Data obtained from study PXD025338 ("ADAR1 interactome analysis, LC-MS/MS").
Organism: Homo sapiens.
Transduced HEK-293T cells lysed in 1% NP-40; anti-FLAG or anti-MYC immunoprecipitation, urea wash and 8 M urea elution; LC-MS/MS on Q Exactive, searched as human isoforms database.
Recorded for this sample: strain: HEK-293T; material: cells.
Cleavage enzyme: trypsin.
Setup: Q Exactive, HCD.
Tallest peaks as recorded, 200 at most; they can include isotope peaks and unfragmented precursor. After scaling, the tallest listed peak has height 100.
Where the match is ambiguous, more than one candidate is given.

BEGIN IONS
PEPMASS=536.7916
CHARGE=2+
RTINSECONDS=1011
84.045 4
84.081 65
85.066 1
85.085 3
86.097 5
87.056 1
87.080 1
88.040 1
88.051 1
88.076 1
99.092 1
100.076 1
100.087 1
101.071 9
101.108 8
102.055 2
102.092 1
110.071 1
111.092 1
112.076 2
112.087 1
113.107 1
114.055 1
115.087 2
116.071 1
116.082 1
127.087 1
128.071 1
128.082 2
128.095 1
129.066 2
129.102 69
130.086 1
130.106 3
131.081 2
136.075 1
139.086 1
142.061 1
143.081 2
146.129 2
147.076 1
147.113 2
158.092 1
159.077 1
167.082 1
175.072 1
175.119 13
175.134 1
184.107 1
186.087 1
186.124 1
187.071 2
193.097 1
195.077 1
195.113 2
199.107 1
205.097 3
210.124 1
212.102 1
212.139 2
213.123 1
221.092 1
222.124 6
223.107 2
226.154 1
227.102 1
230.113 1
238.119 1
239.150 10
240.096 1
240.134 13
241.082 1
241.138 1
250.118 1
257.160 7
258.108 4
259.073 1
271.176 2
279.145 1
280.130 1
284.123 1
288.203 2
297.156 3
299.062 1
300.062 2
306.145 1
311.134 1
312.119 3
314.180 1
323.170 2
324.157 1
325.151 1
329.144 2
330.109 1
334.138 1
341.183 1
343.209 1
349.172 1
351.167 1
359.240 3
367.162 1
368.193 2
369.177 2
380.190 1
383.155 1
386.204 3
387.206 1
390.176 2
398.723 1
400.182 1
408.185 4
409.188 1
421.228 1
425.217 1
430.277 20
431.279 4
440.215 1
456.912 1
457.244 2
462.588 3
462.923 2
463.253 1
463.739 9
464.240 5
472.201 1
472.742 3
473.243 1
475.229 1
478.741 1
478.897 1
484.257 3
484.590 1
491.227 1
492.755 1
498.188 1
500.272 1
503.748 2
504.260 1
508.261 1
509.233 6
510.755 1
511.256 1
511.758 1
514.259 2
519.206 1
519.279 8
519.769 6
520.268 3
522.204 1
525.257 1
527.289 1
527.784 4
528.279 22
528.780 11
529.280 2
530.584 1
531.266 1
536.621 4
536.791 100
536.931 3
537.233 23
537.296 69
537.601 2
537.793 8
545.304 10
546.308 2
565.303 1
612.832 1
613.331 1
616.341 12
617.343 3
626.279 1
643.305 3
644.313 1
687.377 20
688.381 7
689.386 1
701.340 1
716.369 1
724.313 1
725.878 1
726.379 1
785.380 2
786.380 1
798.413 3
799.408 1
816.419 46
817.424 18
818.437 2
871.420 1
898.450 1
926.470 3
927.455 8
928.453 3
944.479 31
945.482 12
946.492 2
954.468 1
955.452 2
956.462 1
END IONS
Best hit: KDNVAEQLR [almost certain, 98%]
Mods: none; Formula: C44H77N15O16; Calculated monoisotopic mass: 1071.5673 Da; Bond coverage: 5 of 8; Taxon: Homo sapiens; Precursor neutral mass: 1071.569 Da; Order taken from the database: D2-V4, E6-Q7
Annotation: imm(E-H2O) at 84.045, imm(K-NH3) at 84.081, imm(K-NH3) 13C at 85.085, imm(L/I) at 86.097, imm(N) at 87.056, imm(D) at 88.040, imm(Q) at 101.071, a1 at 101.108, imm(E) at 102.055, imm(R-NH3) at 112.087, y1-NH3 at 158.092, y1 at 175.119, b2-NH3 at 227.102, y2-NH3 at 271.176, y2 at 288.203, internal-DNV at 329.144, internal-DNVA at 400.182, b4-NH3 at 440.215, b4 at 457.244, y8-H2O²⁺ at 463.739, y8-H2O²⁺ 13C at 464.240, y8²⁺ at 472.742, y8²⁺ 13C at 473.243, b5-NH3 at 511.256, y4-H2O at 527.289, prec-H2O²⁺ at 527.784, b5 at 528.279, b5 13C at 529.280, prec²⁺ at 536.791, prec²⁺ 13C at 537.296, prec²⁺ 13C2 at 537.793, y4 at 545.304, y4 13C at 546.308, y5 at 616.341, y5 13C at 617.343, b7 at 785.380, b7 13C at 786.380, y8-H2O at 926.470, y8-NH3 at 927.455, y8-NH3 13C at 928.453, y8 at 944.479, y8 13C at 945.482, y8 13C2 at 946.492